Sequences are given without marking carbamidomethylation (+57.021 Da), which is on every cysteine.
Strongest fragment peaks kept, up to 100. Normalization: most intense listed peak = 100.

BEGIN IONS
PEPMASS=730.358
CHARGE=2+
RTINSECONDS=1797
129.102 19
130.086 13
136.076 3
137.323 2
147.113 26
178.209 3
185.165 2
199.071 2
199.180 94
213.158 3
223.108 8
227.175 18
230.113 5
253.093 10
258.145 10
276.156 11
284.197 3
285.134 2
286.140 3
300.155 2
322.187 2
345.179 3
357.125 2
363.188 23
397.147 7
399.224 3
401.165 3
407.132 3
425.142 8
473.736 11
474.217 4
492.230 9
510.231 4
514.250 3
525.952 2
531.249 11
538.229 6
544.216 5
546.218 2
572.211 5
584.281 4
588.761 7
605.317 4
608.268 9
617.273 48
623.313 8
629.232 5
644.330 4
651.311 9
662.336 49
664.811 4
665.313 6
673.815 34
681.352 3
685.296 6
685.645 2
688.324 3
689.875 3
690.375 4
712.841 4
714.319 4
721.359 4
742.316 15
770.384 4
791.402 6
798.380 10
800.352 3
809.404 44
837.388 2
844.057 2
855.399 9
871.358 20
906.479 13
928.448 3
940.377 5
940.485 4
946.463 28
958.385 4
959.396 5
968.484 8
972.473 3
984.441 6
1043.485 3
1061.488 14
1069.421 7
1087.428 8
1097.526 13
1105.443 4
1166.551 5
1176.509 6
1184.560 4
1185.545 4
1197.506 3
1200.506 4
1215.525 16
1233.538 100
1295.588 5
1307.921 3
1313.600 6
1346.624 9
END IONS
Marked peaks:
- y1-H2O, 129.10
- y1-NH3, 130.09
- y1, 147.11
- a2, 199.18
- b2, 227.18
- int. DH, 253.09
- y2-H2O, 258.15
- y2, 276.16
- b3, 284.20
- int. HF, 285.13
- int. IGD, 286.14
- int. GLE, 300.16
- y3-H2O, 345.18
- y3, 363.19
- b4, 399.22
- int. IGDD, 401.17
- int. GDDH, 425.14
- y8^2, 473.74
- y4-H2O, 474.22
- y4, 492.23
- b5, 514.25
- y9^2, 531.25
- y10^2, 588.76
- y5, 605.32
- y11-H2O^2, 608.27
- y11^2, 617.27
- a6, 623.31
- y6-H2O, 644.33
- b6, 651.31
- y6, 662.34
- y12-H2O^2, 664.81
- y12-H2O^2+i, 665.31
- y12^2, 673.82
- precursor-H2O^2, 721.36
- a7, 770.38
- b7, 798.38
- y7, 809.40
- b8-H2O, 837.39
- b8, 855.40
- y8-H2O, 928.45
- a9, 940.49
- y8, 946.46
- b9, 968.48
- y9-H2O, 1043.49
- y9, 1061.49
- b10, 1097.53
- b11-H2O, 1166.55
- y10, 1176.51
- b11, 1184.56
- y11-H2O, 1215.53
- y11, 1233.54
- b12-H2O, 1295.59
- b12, 1313.60
- y12, 1346.62
Candidate sequences:
1) LIGDDHFGLESEK (0.99)
Cleavages seen: 12 of 12
Measured neutral mass: 1458.701 Da
Cleavage: one end was not made by the enzyme
Stretches of unproven order: none

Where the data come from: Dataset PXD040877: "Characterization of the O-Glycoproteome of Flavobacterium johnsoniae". The sample was taken from Flavobacterium johnsoniae UW101. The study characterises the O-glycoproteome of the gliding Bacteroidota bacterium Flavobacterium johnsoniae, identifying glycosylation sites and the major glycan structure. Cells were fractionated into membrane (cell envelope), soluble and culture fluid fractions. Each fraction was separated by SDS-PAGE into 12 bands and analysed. Proteins were proteolysed with trypsin. The peptides were measured on Orbitrap Fusion Lumos.